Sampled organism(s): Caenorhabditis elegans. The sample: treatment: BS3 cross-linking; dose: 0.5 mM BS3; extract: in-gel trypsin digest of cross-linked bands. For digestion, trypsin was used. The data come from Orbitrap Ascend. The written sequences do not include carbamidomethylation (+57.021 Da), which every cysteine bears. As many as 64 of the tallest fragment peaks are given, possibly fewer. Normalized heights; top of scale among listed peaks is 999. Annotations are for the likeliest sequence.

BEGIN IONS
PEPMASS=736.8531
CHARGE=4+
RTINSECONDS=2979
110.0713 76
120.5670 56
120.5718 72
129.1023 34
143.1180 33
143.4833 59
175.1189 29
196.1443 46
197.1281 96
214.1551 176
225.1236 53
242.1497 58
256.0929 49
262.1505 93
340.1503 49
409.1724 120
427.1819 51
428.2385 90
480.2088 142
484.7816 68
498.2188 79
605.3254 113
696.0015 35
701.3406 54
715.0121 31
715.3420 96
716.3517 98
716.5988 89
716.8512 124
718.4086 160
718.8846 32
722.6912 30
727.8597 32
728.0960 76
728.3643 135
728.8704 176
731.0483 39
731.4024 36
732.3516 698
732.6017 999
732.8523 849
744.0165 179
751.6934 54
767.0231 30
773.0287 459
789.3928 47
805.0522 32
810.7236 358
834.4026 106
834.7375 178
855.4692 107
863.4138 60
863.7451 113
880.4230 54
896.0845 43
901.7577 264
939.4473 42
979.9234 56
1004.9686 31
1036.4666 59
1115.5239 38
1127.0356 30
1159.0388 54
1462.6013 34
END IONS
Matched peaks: imm(H) (110.0713), y1 (175.1189), a2 (197.1281), b2 (225.1236), y2 (262.1505), b3 (340.1503), b4-18 (409.1724), b4 (427.1819), y7^2 (428.2385), b5-18 (480.2088), y8^2 (484.7816), b5 (498.2188), y5 (605.3254), y6 (718.4086), p-18^4 (732.3516), p-17^4 (732.6017), p-17^4 M+1 (732.8523), y7 (855.4692), b19-18^2 (979.9234), b20-18^2 (1036.4666), y20-17^2 (1115.5239), y21-17^2 (1159.0388)
Best candidate: (pyro)-QIDSALSSGTVM(ox)RDSNGEEIHLTLESR
Match probability: 90%
Modifications: cyclisation to pyroglutamate on the N-terminus and oxidation on M12; Formula: C120H198N36O48S; Mass error: -1.6 ppm; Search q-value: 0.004